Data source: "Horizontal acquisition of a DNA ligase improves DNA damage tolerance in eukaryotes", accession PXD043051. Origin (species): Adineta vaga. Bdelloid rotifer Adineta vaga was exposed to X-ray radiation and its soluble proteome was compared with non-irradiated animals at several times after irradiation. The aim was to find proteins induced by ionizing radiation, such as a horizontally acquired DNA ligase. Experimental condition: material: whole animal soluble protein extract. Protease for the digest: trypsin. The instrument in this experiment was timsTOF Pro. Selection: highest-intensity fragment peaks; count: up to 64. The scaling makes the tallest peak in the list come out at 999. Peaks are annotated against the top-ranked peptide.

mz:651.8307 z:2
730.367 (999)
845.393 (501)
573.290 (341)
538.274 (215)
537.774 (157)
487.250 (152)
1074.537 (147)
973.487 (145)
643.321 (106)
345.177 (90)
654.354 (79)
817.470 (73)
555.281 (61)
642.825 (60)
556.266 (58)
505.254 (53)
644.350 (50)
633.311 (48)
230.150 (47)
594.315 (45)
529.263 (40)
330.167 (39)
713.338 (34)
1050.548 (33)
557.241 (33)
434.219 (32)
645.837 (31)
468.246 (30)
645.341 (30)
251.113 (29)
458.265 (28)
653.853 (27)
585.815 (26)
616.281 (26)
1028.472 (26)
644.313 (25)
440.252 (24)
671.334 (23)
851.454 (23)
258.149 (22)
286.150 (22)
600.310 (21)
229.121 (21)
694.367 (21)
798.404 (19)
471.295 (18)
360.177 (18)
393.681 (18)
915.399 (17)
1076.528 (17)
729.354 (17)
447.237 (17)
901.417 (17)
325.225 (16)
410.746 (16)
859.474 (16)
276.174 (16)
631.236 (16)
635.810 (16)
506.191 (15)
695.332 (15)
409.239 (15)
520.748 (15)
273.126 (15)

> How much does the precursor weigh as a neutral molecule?
1301.647 Da, obtained as 2 × (m/z − 1.00728).

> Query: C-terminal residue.
Arginine, R.

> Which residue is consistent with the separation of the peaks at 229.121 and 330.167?
Difference 101.046, in line with threonine (T) (residue mass 101.048).

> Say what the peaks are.
434.219 -> y3 +MQR, 505.254 -> y4 +A, 633.311 -> y5 +Q, 730.367 -> y6 +P, 845.393 -> y7 +D, 973.487 -> y8 +K, 487.250 -> y8 2+, 1074.537 -> y9 +T, 537.774 -> y9 2+, 594.315 -> y10 2+ +I, 229.121 -> b2 +DI, 330.167 -> b3 +T, 458.265 -> b4 +K, 573.290 -> b5 +D, 798.404 -> b7 +PQ, 286.150 -> y2-NH3, 616.281 -> y5-NH3, 713.338 -> y6-NH3, 529.263 -> y9-NH3 2+, 440.252 -> b4-H2O, 555.281 -> b5-H2O, 556.266 -> b5-NH3, 642.825 -> prec-H2O 2+, 643.321 -> prec-NH3 2+, 230.150 -> int(TK), 345.177 -> int(TKD)

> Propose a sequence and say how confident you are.
DITKDPQAMQR (prob. 99%)

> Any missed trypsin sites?
1 (after K4).

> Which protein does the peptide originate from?
Uncharacterized protein (EDS130_LOCUS23214, A0A814TK12, Adineta ricciae), residues 325 to 335; it is shared, with other genes numbering 12.